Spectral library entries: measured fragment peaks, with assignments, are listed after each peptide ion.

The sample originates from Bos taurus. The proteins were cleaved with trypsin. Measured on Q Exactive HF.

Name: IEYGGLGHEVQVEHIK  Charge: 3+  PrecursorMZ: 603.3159
- 136.075 190 Imm-Y
- 147.112 99 y1+
- 157.134 59
- 173.887 52
- 175.119 141
- 187.510 56
- 197.128 92
- 202.258 65
- 212.956 123
- 212.977 109
- 215.139 999 a2+
- 223.155 111 HI-CO internal
- 243.134 586 b2+
- 251.150 150 HI internal
- 260.196 68 y2+
- 316.114 81
- 359.240 131
- 368.193 64
- 397.256 172 y3+
- 488.283 172
- 509.267 93 y4-NH3+
- 526.294 98 y4+
- 557.284 69
- 559.795 101 y9++
- 567.243 140
- 586.282 103
- 588.311 132 y10++
- 616.329 88
- 625.363 69 y5+
- 653.805 153
- 673.364 126 y12++
- 680.326 202
- 701.870 268 y13++
- 710.348 76
- 714.319 97
- 753.426 64 y6+
- 775.397 61
- 783.404 667 y14++
- 793.399 79
- 838.923 136 y15-H2O++
- 847.931 202 y15++
- 852.488 95 y7+
- 900.477 80
- 956.516 102
- 964.475 109
- 981.551 87 y8+
- 1169.555 164
Est. probability: 0.99

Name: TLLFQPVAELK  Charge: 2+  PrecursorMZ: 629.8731
- 101.071 195 Imm-Q
- 102.055 85 Imm-E
- 110.072 126
- 120.081 270 Imm-F
- 129.103 130 y1-H2O+
- 136.076 106
- 147.113 95 y1+
- 157.134 111
- 175.119 143
- 187.144 982 a2+
- 198.453 84
- 212.955 143
- 212.977 141
- 215.139 999 b2+
- 233.165 137 LF-CO internal
- 260.197 80 y2+
- 261.160 132 LF internal
- 276.136 95 FQ internal
- 303.546 76
- 328.225 189 b3+
- 332.527 81
- 383.727 145 y7-H2O++
- 397.209 152 PVAE internal
- 460.279 71 y4+
- 510.295 97 PVAEL internal
- 656.397 653 y6+
- 657.393 116
- 767.427 222 y7-NH3+
- 784.459 105 y7+
- 931.520 323 y8+
- 938.661 98
- 1044.606 162 y9+
- 1045.594 102
Est. probability: 0.99